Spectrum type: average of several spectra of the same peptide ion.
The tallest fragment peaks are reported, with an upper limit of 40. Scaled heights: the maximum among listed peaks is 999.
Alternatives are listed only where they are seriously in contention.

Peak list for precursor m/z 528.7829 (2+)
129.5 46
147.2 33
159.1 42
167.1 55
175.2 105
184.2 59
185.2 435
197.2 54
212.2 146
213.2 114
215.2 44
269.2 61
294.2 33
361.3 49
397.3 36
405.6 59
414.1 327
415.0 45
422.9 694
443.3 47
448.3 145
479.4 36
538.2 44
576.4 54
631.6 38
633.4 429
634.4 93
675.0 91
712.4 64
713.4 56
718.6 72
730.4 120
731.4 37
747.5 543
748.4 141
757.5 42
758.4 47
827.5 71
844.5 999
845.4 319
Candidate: VLPNGQSWR - 99%
Modified residues: none
Elemental formula: C47H73N15O13
Calculated monoisotopic mass: 1055.5512 Da
Matched intensity: 75%
Order not fixed by the main ion series: none
Matched peaks:
y1	175.2
y2	361.3
y3	448.3
y4	576.4
y5	633.4
y6	747.5
y7	844.5
y7^2	422.9
y8^2	479.4
b2	213.2
y6-NH3	730.4
y7-NH3	827.5
a2	185.2
W immonium	159.1
y5+i	634.4
y6-NH3+i	731.4
y6+i	748.4
y7+i	845.4

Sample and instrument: Organism of origin: Zea mays. Dissociation method: HCD. MS2 resolution: low (0.5 m/z tolerance).